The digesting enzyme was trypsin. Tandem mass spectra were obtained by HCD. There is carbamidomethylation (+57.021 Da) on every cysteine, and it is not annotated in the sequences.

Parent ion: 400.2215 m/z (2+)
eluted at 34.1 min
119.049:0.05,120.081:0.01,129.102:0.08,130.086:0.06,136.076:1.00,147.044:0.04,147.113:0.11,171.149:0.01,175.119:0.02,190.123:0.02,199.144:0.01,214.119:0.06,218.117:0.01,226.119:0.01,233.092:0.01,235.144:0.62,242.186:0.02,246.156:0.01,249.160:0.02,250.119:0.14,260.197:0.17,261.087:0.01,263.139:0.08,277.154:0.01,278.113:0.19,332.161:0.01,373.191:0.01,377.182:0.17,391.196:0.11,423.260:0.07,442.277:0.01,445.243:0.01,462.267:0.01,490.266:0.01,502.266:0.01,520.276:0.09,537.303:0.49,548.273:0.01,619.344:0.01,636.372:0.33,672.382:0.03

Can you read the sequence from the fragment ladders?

Precursor at m/z 400.2215 and 2+, hence neutral mass 798.428 Da.

y series, C-terminal end first, starting from the mass of water plus a proton (19.018):
y1 147.113: +128.095 = K
y2 260.197: +113.084 = L/I
y3 423.260: +163.063 = Y
y4 537.303: +114.043 = N
y5 636.372: +99.069 = V
From the end of the y ladder to the whole peptide (MH+): 163.06 = Y

b series from the N-terminal end, starting value H+ (1.007):
b2 263.139: +262.132 = a gap, perhaps V + Y
b3 377.182: +114.043 = N
Step from the last b ion to MH+ less water: 404.24 = an unread stretch

The peptide that matches is YVNYIK, with a calculated mass of 798.428 Da. Telling L from I takes more than these masses.

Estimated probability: 0.99
Interpreted peaks: 136.076 immonium Y; 235.144 a2; 537.303 y4; 636.372 y5; 278.113 NY internal; 260.197 y2; 377.182 b3; 250.119 NY-CO internal; 391.196 NYI internal; 147.113 y1; 520.276 y4-NH3; 263.139 b2; 129.102 y1-H2O; 423.260 y3; 214.119 VN internal; 130.086 y1-NH3; 249.160 YI-CO internal; 242.186 y2-H2O; 490.266 VNYI internal; 277.154 YI internal; 619.344 y5-NH3